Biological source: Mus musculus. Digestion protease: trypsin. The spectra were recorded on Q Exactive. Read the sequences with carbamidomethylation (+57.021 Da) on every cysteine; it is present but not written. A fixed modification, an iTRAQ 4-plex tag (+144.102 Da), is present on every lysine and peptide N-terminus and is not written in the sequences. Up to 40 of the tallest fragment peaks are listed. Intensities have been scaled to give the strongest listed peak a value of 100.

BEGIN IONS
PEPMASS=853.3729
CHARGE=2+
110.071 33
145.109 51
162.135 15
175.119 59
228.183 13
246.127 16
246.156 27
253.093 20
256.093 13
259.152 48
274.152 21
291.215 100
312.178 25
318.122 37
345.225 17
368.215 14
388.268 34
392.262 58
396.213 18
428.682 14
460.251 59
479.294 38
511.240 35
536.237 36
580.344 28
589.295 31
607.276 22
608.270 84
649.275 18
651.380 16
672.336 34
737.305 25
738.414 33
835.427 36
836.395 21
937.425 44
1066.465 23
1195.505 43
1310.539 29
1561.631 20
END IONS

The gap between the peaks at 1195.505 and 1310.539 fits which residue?
The observed gap, 115.034, agrees with the residue mass of aspartate (D), 115.027.

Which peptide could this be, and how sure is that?
NHDEESLECLCR
Conf.: high
Alternative assignments: none

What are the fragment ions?
608.270 is y4 | 175.119 is y1 | 145.109 is cleaved tag | 259.152 is b1 | 937.425 is y7 | 1195.505 is y9 | 318.122 is y2-NH3 | 511.240 is b3 | 110.071 is immonium H | 1310.539 is y10 | 737.305 is y5 | 1066.465 is y8 | 396.213 is b2 | 428.682 is b6^2 | 368.215 is a2

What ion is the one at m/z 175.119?
The identity of the m/z 175.119 peak is y1: the last residue (R), charge 1+.

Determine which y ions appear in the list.
y1, y4, y5, y7, y8, y9 and y10.

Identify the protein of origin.
Eukaryotic translation initiation factor 4 gamma 3 (Eif4g3, Q80XI3), residues 915 to 926 (not unique: other genes encoding it, 1).